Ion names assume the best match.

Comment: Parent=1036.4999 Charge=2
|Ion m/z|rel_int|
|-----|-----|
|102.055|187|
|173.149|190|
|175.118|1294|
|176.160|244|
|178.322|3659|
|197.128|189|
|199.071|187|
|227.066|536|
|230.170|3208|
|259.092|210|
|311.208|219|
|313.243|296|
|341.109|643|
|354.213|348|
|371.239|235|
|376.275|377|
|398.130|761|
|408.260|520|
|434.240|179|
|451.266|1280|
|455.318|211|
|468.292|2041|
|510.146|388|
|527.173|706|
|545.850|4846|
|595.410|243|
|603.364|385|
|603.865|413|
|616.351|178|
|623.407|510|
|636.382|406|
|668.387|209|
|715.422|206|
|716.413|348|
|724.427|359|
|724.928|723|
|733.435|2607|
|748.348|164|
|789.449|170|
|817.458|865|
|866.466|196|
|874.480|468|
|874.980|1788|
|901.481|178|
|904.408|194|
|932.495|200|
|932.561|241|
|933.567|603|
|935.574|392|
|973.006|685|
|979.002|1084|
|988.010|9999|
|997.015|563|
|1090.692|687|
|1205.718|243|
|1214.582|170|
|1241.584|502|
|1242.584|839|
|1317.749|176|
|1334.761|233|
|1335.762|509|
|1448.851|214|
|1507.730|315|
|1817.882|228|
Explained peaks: 175.118 y1; 371.239 y3; 468.292 y4; 636.382 y6; 733.435 y7; 1090.692 y8; 545.850 y8^2; 1205.718 y9; 603.364 y9^2; 1334.761 y10; 724.427 y11^2; 817.458 y13^2; 874.480 y14^2; 354.213 y3-17; 451.266 y4-17; 716.413 y7-17; 715.422 y11-18^2; 227.066 b2-98; 341.109 b3-98; 398.130 b4-98; 527.173 b5-98; 1241.584 b9-98; 623.407 int K(tmt)PPA; 102.055 immonium E; 230.170 cleaved tag; 603.865 y9^2 M+1
Rank 1: (ac)-S(ph)DNGELEDK(tmt)PPAPPVR, near certain
Modified residues: acetylation on the N-terminus, phosphorylation on S1 and a TMT 6/10/11-plex tag on K9
Cleavages seen: 11 of 15
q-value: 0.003
Protein match: Serine/threonine-protein kinase PAK 2 (Pak2, Q8CIN4)
Protein positions: 2-17
Species: Mus musculus
Residues whose order the peaks leave open: S1-D2, G4-E5, P11-A12, P14-V15

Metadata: The sample was sourced from Mus musculus. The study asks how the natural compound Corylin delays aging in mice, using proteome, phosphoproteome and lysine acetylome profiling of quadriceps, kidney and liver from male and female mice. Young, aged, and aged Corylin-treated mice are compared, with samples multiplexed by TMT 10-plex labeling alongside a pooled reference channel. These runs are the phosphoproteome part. Experimental condition: strain: C57BL/6J; material: quadriceps muscle; extract: TiO2 phosphopeptide enrichment (acetyl-lysine flow-through); sex: male; mixed groups: young, aged, aged + Corylin, pooled reference. Protease: trypsin. MS/MS acquired on Orbitrap Fusion Lumos.